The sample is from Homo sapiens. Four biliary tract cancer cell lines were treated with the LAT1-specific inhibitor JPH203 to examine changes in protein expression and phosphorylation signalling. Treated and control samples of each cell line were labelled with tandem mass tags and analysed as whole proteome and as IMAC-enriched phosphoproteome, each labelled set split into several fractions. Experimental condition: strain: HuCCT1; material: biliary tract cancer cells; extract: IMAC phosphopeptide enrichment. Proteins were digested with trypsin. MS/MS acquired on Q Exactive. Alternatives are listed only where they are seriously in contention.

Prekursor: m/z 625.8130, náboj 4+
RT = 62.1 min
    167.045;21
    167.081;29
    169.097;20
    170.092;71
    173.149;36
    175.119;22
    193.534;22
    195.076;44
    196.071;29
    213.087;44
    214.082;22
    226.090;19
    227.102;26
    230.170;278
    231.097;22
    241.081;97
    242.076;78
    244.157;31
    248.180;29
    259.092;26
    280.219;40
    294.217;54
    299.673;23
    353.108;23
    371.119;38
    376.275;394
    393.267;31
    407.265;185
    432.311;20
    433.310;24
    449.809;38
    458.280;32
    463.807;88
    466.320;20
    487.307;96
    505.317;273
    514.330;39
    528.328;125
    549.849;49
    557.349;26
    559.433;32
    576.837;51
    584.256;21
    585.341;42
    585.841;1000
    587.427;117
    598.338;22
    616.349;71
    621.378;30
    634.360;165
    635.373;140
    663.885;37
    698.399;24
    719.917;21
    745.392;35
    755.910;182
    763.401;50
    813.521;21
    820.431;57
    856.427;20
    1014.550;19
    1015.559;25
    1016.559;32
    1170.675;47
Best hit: [TMT6plex]-K[TMT6plex]PEIEDVGS[Phospho]DEEEEK[TMT6plex], 99%
Molecular formula: C95[13C]12H174N20[15N]3O42P; Calculated mass: 2499.2238 Da; Mass error: -0.4 ppm; Matched intensity: 77%; Bonds covered: 11 of 14; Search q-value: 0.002; Precursor neutral mass: 2499.223 Da; Specificity: one end was not made by the enzyme; Order not shown by the fragments: P2-E3, S9-E11
Peak identities: 227.102 [internal-PE]; 230.170 [intact tag]; 231.097 [internal-EE-CO]; 241.081 [internal-EE-H2O]; 244.157 [y2-H2O²⁺]; 259.092 [internal-EE]; 294.217 [b1²⁺]; 376.275 [y1]; 407.265 [b3²⁺]; 463.807 [b4²⁺]; 487.307 [y2-H2O]; 505.317 [y2]; 528.328 [b5²⁺]; 559.433 [a1]; 576.837 [b6-H2O²⁺]; 584.256 [internal-PEIED]; 585.841 [b6²⁺]; 587.427 [b1]; 616.349 [y3-H2O]; 634.360 [y3]; 635.373 [b7²⁺]; 663.885 [b8²⁺]; 698.399 [b9-H3PO4²⁺]; 745.392 [y4-H2O]; 755.910 [b10-H3PO4²⁺]; 763.401 [y4]; 813.521 [b3]; 820.431 [b11-H3PO4²⁺]; 1170.675 [b6]